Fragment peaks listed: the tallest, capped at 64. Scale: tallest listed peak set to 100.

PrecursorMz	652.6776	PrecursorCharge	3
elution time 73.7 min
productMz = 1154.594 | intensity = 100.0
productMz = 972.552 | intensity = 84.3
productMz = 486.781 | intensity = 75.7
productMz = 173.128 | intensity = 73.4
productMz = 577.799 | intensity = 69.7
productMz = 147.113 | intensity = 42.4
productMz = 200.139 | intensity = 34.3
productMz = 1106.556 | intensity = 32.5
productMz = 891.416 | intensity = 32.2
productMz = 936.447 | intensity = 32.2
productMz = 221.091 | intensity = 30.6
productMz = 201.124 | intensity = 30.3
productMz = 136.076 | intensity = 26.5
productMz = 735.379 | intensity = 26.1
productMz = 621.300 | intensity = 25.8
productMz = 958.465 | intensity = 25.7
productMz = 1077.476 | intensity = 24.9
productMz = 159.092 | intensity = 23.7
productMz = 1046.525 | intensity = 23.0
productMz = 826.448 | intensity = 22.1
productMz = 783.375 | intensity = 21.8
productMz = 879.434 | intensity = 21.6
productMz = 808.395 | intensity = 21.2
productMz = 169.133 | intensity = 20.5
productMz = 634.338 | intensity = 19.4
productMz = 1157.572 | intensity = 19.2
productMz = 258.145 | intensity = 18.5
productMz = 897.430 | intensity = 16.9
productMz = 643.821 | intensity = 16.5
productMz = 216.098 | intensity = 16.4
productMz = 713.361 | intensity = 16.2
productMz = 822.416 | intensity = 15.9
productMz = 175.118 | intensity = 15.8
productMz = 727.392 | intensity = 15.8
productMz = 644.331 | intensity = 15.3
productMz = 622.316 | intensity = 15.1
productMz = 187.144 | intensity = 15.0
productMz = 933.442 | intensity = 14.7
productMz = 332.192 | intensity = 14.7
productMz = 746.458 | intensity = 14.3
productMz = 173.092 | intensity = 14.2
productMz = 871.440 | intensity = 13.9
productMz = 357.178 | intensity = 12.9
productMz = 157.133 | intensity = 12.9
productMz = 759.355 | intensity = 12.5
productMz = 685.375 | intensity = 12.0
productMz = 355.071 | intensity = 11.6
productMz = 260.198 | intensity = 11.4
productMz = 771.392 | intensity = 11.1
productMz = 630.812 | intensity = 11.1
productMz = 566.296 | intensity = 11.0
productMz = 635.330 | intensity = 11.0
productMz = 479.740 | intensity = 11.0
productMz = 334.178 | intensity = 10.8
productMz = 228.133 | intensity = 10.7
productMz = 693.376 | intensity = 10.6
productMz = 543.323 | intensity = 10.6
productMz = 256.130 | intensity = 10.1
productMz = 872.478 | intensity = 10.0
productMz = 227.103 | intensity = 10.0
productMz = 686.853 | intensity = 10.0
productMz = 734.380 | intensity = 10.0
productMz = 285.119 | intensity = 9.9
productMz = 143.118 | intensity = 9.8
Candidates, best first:
1. LSNTATTIPVSHISSNWK	very strong
Mods: none; Matched intensity: 33%; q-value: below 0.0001; Species: Bacillus atrophaeus; Neutral mass: 1955.011 Da; Residues the ladder does not order: L1-S2, N3-A5, P9-V10, S14-W17
Ion assignments: y1+ 147.113; immonium W 159.092; a2+ 173.128; b2+ 201.124; y8++ 479.740; y10++ 577.799; y5+ 621.300; y11++ 634.338; y6+ 734.380; y13++ 735.379; y7+ 871.440; y8+ 958.465; y10+ 1154.594

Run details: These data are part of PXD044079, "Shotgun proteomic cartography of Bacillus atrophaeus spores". Sample source (organism): Bacillus atrophaeus ATCC 9372. The digestion used trypsin. Mass spectrometer: Q Exactive HF.